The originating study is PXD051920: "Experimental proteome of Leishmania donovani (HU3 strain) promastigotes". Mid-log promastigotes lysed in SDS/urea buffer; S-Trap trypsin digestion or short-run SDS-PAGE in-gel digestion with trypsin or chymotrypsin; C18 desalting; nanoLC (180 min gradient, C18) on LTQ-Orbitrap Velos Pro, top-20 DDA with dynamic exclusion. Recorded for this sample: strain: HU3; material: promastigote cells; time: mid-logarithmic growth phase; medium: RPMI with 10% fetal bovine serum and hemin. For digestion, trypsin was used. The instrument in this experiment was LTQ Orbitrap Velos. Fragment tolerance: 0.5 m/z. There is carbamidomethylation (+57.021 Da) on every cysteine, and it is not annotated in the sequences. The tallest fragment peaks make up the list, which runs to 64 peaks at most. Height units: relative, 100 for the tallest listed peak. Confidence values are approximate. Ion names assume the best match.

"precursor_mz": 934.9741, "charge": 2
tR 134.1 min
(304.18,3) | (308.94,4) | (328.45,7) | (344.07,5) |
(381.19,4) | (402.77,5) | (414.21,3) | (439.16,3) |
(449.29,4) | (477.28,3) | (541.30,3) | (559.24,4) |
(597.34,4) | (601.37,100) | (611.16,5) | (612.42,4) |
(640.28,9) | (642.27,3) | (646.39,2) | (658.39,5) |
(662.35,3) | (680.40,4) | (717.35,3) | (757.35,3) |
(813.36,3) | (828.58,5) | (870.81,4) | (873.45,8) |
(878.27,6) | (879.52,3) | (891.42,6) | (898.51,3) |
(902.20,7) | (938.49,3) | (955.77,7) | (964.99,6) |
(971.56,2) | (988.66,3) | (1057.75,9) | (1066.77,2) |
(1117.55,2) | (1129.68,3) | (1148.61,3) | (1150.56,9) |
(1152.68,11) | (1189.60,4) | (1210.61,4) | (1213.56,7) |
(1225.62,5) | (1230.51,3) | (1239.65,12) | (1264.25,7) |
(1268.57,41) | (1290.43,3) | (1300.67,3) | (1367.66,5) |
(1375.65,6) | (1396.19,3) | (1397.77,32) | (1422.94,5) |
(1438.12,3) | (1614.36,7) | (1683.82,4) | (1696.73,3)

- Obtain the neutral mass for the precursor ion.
  A neutral mass of 1867.934 Da follows from (m/z − 1.00728) × 2.

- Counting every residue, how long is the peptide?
  17 residues.

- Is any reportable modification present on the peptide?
  No modification to report.

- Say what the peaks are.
  y(2) at 304.18 | a(6) at 541.30 | y(5) at 601.37 | a(8) at 757.35 | y(8)-NH3 at 938.49 | y(8) at 955.77 | y(9)-H2O at 1066.77 | y(10) at 1213.56 | b(12) at 1268.57 | y(11) at 1300.67 | y(12) at 1397.77

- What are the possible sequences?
  GADEVPSEEQLIPLSER
Certainty: 99%